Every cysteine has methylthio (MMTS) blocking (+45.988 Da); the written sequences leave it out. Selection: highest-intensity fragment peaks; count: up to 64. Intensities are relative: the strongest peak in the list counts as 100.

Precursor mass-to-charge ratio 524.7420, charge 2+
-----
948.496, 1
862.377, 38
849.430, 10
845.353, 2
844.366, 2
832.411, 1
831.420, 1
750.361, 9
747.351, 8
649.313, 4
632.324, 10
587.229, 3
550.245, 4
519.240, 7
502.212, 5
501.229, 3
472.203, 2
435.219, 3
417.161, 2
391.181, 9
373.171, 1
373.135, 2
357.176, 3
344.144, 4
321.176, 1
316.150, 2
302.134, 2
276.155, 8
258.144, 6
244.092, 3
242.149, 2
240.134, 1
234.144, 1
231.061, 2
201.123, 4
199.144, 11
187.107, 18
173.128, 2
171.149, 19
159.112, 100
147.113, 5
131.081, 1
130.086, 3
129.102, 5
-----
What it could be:
* SVDDIQDEK - 0.99
Explained intensity: 76%; Backbone bonds with an ion: 7 of 8; Observed mass: 1047.469 Da
Peaks accounted for: 147.113 [y(1)], 276.155 [y(2)], 391.181 [y(3)], 519.240 [y(4)], 632.324 [y(5)], 747.351 [y(6)], 862.377 [y(7)], 187.107 [b(2)], 302.134 [b(3)], 417.161 [b(4)], 129.102 [y(1)-H2O], 130.086 [y(1)-NH3], 258.144 [y(2)-H2O], 373.171 [y(3)-H2O], 501.229 [y(4)-H2O], 502.212 [y(4)-NH3], 844.366 [y(7)-H2O], 845.353 [y(7)-NH3], 159.112 [a(2)], 231.061 [int DD], 242.149 [int IQ], 244.092 [int QD], 344.144 [int DDI], 357.176 [int DIQ], 373.135 [int QDE], 472.203 [int DDIQ]
Another precursor seems to contribute: VVVTVDNSSK, 2+, precursor 524.29. Ions: 199.144 [b(2)], 234.144 [y(2)], 321.176 [y(3)], 435.219 [y(4)], 550.245 [y(5)], 649.313 [y(6)], 750.361 [y(7)], 849.430 [y(8)], 948.496 [y(9)]

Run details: The biological source of the sample is Marchantia polymorpha. Enzymatic digestion was performed using trypsin. Setup: Orbitrap Exploris 480, HCD.